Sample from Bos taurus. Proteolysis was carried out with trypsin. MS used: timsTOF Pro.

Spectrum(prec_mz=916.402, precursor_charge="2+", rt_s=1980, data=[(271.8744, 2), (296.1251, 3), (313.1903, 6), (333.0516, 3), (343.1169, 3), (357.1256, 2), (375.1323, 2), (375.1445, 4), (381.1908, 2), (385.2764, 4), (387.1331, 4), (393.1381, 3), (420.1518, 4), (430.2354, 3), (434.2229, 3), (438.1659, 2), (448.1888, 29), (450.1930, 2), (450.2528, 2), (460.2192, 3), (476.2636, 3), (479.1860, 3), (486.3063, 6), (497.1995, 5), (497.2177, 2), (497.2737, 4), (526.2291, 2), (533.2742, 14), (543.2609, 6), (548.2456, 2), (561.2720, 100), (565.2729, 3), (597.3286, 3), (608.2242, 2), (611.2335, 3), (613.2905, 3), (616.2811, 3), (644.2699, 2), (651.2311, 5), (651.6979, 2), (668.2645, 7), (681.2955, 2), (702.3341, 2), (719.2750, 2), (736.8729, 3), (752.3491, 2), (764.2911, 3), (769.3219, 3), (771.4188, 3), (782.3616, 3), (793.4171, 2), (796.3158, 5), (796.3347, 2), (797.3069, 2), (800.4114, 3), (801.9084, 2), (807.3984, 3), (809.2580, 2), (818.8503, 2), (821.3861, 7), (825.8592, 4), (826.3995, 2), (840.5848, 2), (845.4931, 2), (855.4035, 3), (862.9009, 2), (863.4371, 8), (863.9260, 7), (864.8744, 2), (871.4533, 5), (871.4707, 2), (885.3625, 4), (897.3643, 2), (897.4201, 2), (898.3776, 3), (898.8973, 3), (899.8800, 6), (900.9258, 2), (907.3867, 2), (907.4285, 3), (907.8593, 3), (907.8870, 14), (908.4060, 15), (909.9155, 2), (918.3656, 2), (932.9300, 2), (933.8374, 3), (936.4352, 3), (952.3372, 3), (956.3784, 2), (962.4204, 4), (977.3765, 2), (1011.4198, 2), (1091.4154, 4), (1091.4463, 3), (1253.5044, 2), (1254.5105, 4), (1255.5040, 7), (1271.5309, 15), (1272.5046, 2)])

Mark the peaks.
y2 = 296.1251, int. QAL = 313.1903, y3-NH3 = 393.1381, b4 = 448.1888, y4-H2O = 479.1860, y4 = 497.1995, b5-CH4SO = 497.2737, a5 = 533.2742, b5-H2O = 543.2609, b5 = 561.2720, y6-NH3 = 651.2311, y6 = 668.2645, y7 = 796.3158, b7 = 821.3861, y8 = 897.3643, parent-H2O^2 = 907.3867, parent-NH3^2 = 907.8870, y9 = 1011.4198, y11-NH3 = 1254.5105, y11 = 1271.5309

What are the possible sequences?
TM[+15.9949]QALPYNTQGNSNNY
Match probability: 99%

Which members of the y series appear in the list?
y2, y4, y6, y7, y8, y9 and y11.